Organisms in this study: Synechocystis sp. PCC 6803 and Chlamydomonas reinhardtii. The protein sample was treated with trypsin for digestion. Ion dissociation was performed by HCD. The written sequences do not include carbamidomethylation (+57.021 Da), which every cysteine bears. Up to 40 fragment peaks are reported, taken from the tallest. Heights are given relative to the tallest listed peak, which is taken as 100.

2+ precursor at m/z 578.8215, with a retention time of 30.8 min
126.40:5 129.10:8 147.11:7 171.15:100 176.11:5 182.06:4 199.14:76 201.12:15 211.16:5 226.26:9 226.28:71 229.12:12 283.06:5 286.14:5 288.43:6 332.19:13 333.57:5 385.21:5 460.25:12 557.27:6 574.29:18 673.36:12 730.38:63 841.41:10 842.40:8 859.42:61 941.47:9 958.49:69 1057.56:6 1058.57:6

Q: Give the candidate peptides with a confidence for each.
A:
- VVVEGVNQGQK 99%

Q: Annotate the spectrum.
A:
  147.11 y1 +K
  332.19 y3 +GQ
  460.25 y4 +Q
  574.29 y5 +N
  673.36 y6 +V
  730.38 y7 +G
  859.42 y8 +E
  958.49 y9 +V
  1057.56 y10 +V
  199.14 b2 +VV
  129.10 y1-18
  557.27 y5-17
  841.41 y8-18
  842.40 y8-17
  941.47 y9-17
  171.15 a2
  201.12 internal VE-28
  229.12 internal VE
  286.14 internal VEG
  385.21 internal VVEG
  1058.57 y10 iso1

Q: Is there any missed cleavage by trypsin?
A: No site was missed.

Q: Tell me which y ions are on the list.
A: y1, y3, y4, y5, y6, y7, y8, y9 and y10.